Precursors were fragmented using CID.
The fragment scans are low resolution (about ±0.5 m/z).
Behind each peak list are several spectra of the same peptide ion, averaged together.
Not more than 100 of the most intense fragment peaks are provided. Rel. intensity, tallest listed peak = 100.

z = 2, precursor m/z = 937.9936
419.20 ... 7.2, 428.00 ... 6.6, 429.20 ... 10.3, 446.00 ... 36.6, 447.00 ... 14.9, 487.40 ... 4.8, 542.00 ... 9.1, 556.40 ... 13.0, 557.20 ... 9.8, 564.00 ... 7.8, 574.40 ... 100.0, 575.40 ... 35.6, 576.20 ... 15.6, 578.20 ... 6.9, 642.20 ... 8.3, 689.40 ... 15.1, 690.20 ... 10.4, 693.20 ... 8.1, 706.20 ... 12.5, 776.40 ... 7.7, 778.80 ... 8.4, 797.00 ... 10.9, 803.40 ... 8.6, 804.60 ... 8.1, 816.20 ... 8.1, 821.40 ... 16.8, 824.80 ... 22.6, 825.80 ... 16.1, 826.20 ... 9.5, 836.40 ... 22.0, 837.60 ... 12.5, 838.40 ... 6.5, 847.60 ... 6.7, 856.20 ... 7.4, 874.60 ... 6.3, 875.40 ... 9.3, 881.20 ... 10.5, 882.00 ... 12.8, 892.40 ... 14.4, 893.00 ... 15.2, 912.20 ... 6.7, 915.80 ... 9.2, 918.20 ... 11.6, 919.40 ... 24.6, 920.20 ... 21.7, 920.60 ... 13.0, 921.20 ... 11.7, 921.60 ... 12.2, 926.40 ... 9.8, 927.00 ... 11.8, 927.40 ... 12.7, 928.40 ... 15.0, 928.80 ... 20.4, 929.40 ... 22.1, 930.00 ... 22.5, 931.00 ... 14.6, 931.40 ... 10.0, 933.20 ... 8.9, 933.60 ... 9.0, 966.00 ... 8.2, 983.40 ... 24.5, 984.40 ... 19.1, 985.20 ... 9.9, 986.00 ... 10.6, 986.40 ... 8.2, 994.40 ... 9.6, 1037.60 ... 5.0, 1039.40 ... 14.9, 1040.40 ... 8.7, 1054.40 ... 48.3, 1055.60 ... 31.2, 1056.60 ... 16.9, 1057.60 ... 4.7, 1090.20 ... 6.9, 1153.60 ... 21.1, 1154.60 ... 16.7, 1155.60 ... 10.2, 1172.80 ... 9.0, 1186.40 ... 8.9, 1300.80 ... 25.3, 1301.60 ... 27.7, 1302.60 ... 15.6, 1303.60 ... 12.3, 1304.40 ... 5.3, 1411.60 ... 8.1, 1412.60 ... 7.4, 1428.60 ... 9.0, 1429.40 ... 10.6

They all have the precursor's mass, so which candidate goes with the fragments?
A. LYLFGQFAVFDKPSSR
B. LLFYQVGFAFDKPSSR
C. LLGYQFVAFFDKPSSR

C.

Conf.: 99%
Ion assignments: 574.40 [y5], 1054.40 [y9], 446.00 [y4], 1055.60 [y9+i], 1301.60 [b11], 1300.80 [y11], 983.40 [y8], 836.40 [y7], 1153.60 [y10], 984.40 [y8+i], 821.40 [b7], 1154.60 [y10+i], 1302.60 [b11+i], 689.40 [y6], 1039.40 [b9], 447.00 [y4+i], 892.40 [b8], 837.60 [y7+i], 429.20 [b4-18 or y4-17], 875.40 [b8-17], 1428.60 [y12], 1040.40 [b9+i], 803.40 [b7-18], 1411.60 [b12-18 or y12-17], 419.20 [a4], 874.60 [b8-18], 1037.60 [y9-17]